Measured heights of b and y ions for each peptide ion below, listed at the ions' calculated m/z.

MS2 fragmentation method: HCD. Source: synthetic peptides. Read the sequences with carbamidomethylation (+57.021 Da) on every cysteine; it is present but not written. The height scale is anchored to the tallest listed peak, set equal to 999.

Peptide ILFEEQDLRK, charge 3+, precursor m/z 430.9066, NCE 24
MZ:532.772; intensity:999; annotation:y8^2 / MZ:589.314; intensity:460; annotation:y9^2 / MZ:227.175; intensity:90; annotation:b2 / MZ:788.426; intensity:90; annotation:y6 / MZ:459.238; intensity:80; annotation:y7^2 / MZ:659.383; intensity:50; annotation:y5 / MZ:917.469; intensity:50; annotation:y7 / MZ:394.717; intensity:40; annotation:y6^2
MZ:416.298; intensity:40; annotation:y3 / MZ:531.325; intensity:30; annotation:y4 / MZ:147.113; intensity:10; annotation:y1 / MZ:303.214; intensity:10; annotation:y2

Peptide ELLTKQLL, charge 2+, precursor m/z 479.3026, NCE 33
MZ:132.102; intensity:999; annotation:y1 / MZ:826.503; intensity:320; annotation:b7 / MZ:457.266; intensity:240; annotation:b4 / MZ:585.361; intensity:230; annotation:b5 / MZ:713.419; intensity:230; annotation:b6 / MZ:243.134; intensity:210; annotation:b2 / MZ:356.218; intensity:160; annotation:b3 / MZ:413.755; intensity:70; annotation:b7^2
MZ:245.186; intensity:30; annotation:y2

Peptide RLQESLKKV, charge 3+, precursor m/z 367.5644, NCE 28
MZ:398.251; intensity:999; annotation:b3 / MZ:270.192; intensity:818; annotation:b2 / MZ:527.294; intensity:636; annotation:b4 / MZ:246.181; intensity:409; annotation:y2 / MZ:374.276; intensity:394; annotation:y3 / MZ:727.410; intensity:318; annotation:b6 / MZ:855.505; intensity:318; annotation:b7 / MZ:492.303; intensity:303; annotation:b8^2
MZ:287.700; intensity:288; annotation:y5^2 / MZ:614.326; intensity:288; annotation:b5 / MZ:574.392; intensity:272; annotation:y5 / MZ:487.360; intensity:197; annotation:y4 / MZ:118.086; intensity:136; annotation:y1 / MZ:199.629; intensity:136; annotation:b3^2 / MZ:703.435; intensity:106; annotation:y6 / MZ:244.184; intensity:61; annotation:y4^2
MZ:264.150; intensity:45; annotation:b4^2 / MZ:307.666; intensity:45; annotation:b5^2

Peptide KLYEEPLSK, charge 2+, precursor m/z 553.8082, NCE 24
MZ:865.430; intensity:999; annotation:y7 / MZ:978.514; intensity:789; annotation:y8 / MZ:444.282; intensity:260; annotation:y4 / MZ:242.186; intensity:230; annotation:b2 / MZ:702.367; intensity:170; annotation:y6 / MZ:873.472; intensity:170; annotation:b7 / MZ:960.504; intensity:160; annotation:b8 / MZ:234.145; intensity:150; annotation:y2
MZ:663.335; intensity:150; annotation:b5 / MZ:573.324; intensity:130; annotation:y5 / MZ:147.113; intensity:100; annotation:y1 / MZ:534.292; intensity:80; annotation:b4 / MZ:405.250; intensity:60; annotation:b3